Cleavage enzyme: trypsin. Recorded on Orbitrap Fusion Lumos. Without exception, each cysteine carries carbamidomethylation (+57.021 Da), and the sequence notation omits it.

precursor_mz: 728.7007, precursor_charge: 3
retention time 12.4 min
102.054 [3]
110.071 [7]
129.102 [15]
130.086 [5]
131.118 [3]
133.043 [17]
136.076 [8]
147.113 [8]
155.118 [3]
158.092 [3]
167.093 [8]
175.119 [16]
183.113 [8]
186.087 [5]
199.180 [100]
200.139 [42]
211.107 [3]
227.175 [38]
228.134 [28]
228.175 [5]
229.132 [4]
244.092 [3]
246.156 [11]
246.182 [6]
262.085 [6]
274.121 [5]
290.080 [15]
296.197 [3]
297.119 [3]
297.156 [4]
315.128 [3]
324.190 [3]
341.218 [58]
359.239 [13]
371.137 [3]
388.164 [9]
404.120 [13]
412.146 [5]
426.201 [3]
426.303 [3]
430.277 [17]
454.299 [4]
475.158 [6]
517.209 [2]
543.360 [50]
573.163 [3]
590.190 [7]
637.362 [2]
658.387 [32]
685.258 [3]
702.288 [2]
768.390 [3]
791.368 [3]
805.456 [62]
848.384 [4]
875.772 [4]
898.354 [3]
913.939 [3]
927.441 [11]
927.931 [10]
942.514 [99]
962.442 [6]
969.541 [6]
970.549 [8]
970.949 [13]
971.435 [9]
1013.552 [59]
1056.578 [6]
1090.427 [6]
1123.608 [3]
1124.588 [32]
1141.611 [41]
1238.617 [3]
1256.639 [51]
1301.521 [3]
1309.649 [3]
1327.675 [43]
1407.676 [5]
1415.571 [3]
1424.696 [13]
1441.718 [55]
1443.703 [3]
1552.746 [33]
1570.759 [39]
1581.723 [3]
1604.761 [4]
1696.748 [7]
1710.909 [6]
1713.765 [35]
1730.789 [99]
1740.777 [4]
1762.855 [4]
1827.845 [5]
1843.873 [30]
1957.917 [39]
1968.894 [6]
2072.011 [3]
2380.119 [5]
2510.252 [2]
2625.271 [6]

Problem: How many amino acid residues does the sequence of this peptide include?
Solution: The peptide is 19 residues long.

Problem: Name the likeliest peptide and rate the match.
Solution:
* IINLCENADQAHFDLALAR [high, 99%]

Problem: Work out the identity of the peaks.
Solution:
| m/z | ion |
|---|---|
| 102.05 | imm(E) |
| 110.07 | imm(H) |
| 133.04 | imm(C(cam)) |
| 158.09 | y1-NH3 |
| 175.12 | y1 |
| 186.09 | int. NA |
| 199.18 | a2 |
| 200.14 | int. IN-CO |
| 227.18 | b2 |
| 228.13 | int. IN |
| 229.13 | y2-NH3 |
| 244.09 | int. EN |
| 246.16 | y2 |
| 262.09 | int. CE-CO |
| 274.12 | int. LC |
| 290.08 | int. CE |
| 297.12 | int. ENA-H2O |
| 315.13 | int. ENA |
| 324.19 | b3-NH3 |
| 341.22 | b3 |
| 359.24 | y3 |
| 388.16 | int. NLC |
| 404.12 | int. CEN |
| 430.28 | y4 |
| 454.30 | b4 |
| 475.16 | int. CENA |
| 517.21 | int. NLCE |
| 543.36 | y5 |
| 658.39 | y6 |
| 805.46 | y7 |
| 942.51 | y8 |
| 970.95 | y17-NH3++ |
| 1013.55 | y9 |
| 1123.61 | y10-H2O |
| 1124.59 | y10-NH3 |
| 1141.61 | y10 |
| 1238.62 | y11-H2O |
| 1256.64 | y11 |
| 1327.68 | y12 |
| 1424.70 | y13-NH3 |
| 1441.72 | y13 |
| 1552.75 | y14-H2O |
| 1570.76 | y14 |
| 1713.77 | y15-NH3 |
| 1730.79 | y15 |
| 1843.87 | y16 |
| 1957.92 | y17 |

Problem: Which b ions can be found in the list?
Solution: b2, b3 and b4.

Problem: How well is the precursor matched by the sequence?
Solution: +0.4 ppm, based on a calculated m/z of 728.7004.

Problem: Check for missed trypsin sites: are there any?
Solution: No.

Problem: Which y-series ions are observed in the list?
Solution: y1, y2, y3, y4, y5, y6, y7, y8, y9, y10, y11, y12, y13, y14, y15, y16 and y17.